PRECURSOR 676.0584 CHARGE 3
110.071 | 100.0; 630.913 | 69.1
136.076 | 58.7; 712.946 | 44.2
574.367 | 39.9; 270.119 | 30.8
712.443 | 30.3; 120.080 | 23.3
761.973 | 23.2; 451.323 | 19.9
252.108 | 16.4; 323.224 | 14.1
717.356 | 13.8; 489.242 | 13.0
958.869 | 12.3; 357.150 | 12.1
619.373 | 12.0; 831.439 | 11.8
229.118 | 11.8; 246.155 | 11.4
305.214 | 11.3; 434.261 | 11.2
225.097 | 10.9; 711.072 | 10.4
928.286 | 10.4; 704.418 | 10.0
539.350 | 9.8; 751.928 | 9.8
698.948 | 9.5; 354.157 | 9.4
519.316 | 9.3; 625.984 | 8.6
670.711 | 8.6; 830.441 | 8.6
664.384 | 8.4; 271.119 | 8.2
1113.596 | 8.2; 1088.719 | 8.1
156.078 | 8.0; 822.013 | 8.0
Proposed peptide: [+304.2071]-EK[+304.2071]PLALYVFSHN (0.99)
Modified residues: a TMTpro tag on the N-terminus and a TMTpro tag on K2
Chemical formula: C83[13C]14H150N18[15N]4O24
Calculated mass: 2025.1544 Da
Error: -0.5 ppm
Intensity explained: 64%
Cleavages seen: 7 of 11
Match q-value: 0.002
Taxon: Homo sapiens
Peptide ends: one end was not made by the enzyme
Residues whose order the peaks leave open: K2-A5, H11-N12
Labelled peaks:
m/z 110.071: H immonium
m/z 120.080: F immonium
m/z 136.076: Y immonium
m/z 225.097: int SH
m/z 252.108: y2-H2O
m/z 270.119: y2
m/z 305.214: intact tag
m/z 357.150: y3
m/z 434.261: b1
m/z 574.367: b5++
m/z 630.913: b6++
m/z 712.443: b7++
m/z 712.946: b7++ 13C
m/z 761.973: b8++

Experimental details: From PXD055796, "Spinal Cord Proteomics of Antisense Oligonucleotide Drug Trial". The analysed material came from Homo sapiens. Experimental condition: run type: fraction series; material: spinal cord tissue; extract: high-pH reversed-phase peptide fraction; fraction: 24. Proteins were subjected to digestion with trypsin. The spectra come from Orbitrap Astral, and fragmentation was by HCD.